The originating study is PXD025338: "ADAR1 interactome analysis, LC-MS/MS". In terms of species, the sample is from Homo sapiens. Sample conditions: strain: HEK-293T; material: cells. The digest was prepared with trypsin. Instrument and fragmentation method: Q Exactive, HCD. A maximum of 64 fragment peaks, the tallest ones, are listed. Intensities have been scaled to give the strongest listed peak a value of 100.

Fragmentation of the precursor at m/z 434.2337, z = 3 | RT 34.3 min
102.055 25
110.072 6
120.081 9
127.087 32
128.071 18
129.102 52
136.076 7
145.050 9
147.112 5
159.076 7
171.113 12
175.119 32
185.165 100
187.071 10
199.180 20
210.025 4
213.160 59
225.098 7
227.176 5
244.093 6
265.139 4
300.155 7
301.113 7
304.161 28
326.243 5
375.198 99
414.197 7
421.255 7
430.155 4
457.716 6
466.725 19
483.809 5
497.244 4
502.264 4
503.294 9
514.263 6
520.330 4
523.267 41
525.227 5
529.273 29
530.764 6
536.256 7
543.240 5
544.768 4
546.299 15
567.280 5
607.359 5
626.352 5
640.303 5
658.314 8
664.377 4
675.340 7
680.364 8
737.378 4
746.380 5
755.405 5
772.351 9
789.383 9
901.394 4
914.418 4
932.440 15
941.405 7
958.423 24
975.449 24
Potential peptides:
1. VLIGENEK(carb)AER (0.90)
PTMs: carbamylation on K8
Elemental formula: C54H93N17O20
Bond coverage: 8 of 10
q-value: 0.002
Protein: Double-stranded RNA-specific adenosine deaminase (ADAR, P55265)
Residues: 791-801
Taxon: Homo sapiens
Measured neutral mass: 1299.679 Da
Peak assignments: 175.119 y1 | 304.161 y2 | 375.198 y3 | 546.299 y4 | 675.340 y5 | 789.383 y6 | 975.449 y8 | 544.768 y9^2 | 213.160 b2 | 326.243 b3 | 626.352 b6 | 529.273 y4-NH3 | 265.139 y4-NH3^2 | 658.314 y5-NH3 | 772.351 y6-NH3 | 901.394 y7-NH3 | 958.423 y8-NH3 | 536.256 y9-NH3^2 | 737.378 b7-H2O | 185.165 a2 | 159.076 GE-CO internal | 171.113 IG internal | 187.071 GE internal | 199.180 LI-CO internal | 227.176 LI internal | 244.093 EN internal | 300.155 IGE internal | 301.113 GEN internal | 414.197 IGEN internal | 430.155 GENE internal | 102.055 E immonium